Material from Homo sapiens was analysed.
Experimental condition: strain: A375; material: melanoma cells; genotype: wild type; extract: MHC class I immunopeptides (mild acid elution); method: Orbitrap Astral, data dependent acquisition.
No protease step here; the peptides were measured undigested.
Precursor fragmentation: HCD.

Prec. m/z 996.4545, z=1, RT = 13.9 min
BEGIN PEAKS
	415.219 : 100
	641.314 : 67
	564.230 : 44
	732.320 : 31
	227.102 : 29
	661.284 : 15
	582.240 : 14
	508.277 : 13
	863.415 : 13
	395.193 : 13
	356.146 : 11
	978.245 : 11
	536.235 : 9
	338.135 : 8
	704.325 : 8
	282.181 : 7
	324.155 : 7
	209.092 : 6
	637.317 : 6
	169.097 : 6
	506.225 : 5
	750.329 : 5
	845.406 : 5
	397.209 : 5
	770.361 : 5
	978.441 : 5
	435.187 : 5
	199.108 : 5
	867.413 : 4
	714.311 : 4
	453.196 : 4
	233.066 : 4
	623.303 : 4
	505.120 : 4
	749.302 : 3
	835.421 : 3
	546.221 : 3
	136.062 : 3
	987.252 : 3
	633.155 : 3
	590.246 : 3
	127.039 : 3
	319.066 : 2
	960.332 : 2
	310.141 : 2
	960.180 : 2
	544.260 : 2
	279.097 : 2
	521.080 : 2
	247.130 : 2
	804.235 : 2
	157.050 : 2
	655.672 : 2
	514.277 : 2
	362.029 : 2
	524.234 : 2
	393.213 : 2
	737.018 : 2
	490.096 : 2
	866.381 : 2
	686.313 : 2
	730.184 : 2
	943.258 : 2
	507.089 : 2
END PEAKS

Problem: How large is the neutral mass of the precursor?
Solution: M = (m/z − 1.00728) × 1 = 995.447 Da.

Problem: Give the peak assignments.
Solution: y2 at 247.130; y4 at 415.219; y5 at 544.260; y6 at 641.314; y7 at 770.361; y8 at 867.413; b2 at 227.102; b3 at 356.146; b4 at 453.196; b5 at 582.240; b7 at 750.329; b8 at 863.415; y4-H2O at 397.209; y6-H2O at 623.303; b4-H2O at 435.187; b5-H2O at 564.230; b6-H2O at 661.284; b7-H2O at 732.320; b8-H2O at 845.406; a2 at 199.108; a8 at 835.421; precursor-H2O at 978.441; internal-PA at 169.097; internal-PAL at 282.181; internal-PEP at 324.155; internal-PEPA at 395.193; internal-PEPAL at 508.277

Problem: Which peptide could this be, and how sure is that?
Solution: EPEPEPALD [confident, 99%]

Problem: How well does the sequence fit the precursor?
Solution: The calculated m/z comes out at 996.4520, for an error of +2.5 ppm.

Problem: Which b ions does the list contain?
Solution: b2, b3, b4, b5, b7 and b8.

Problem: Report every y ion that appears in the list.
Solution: y2, y4, y5, y6, y7 and y8.